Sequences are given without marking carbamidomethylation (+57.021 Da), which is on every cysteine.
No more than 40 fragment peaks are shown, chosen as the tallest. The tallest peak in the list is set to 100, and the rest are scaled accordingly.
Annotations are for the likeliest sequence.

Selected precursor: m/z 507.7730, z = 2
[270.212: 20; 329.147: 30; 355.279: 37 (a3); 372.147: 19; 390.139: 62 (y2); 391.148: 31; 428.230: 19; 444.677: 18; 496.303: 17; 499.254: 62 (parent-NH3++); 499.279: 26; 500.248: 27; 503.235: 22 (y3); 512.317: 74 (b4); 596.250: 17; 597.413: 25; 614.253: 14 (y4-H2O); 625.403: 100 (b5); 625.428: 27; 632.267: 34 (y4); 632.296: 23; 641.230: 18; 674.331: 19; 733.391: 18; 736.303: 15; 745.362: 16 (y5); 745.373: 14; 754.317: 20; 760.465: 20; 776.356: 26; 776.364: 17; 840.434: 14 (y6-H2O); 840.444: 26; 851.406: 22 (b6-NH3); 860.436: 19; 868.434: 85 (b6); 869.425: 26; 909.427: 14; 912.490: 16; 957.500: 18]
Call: RLIELY[+79.9663]K [fair]; LRLELY[+79.9663]K [speculative]
Observed mass: 1013.531 Da

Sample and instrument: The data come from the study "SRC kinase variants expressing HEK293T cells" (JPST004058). The material is from Homo sapiens. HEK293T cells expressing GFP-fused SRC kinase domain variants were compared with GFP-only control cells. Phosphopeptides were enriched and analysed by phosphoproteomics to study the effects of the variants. Digestion protease: trypsin.